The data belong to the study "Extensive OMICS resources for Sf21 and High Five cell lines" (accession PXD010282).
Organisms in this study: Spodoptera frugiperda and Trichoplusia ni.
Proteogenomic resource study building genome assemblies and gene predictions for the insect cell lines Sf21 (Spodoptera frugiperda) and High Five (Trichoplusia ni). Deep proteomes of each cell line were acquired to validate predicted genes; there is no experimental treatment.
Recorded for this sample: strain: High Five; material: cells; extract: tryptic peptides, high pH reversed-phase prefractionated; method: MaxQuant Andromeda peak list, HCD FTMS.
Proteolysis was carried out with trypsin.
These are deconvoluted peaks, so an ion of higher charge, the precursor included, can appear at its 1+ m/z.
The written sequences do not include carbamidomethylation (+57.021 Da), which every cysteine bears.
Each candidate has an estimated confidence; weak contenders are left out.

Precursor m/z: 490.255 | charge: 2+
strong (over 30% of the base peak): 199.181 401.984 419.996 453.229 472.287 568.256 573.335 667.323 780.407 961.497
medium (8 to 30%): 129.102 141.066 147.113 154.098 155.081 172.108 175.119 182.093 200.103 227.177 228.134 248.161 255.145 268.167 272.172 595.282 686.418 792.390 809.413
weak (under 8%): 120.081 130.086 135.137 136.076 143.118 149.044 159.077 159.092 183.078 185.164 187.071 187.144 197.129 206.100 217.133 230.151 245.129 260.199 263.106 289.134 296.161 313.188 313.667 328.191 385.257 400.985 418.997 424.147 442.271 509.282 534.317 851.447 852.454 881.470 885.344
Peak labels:
mz,ion
175.119,y1 +R
453.229,y3 +FM
568.256,y4 +D
667.323,y5 +V
780.407,y6 +I
851.447,y7 +A
200.103,b2 +QA
313.188,b3 +I
289.134,y2-17
182.093,b2-18
183.078,b2-17
296.161,b3-17
172.108,a2
120.081,imm(F)
852.454,y7 M+1
Call: QAIVDFMR (confidence 0.99)
Modified residues: none; Formula: C43H70N12O12S; Calculated monoisotopic mass: 978.4957 Da; Bonds covered: 6 of 7; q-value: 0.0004; Observed mass: 978.495 Da; Order taken from the database: F6-M7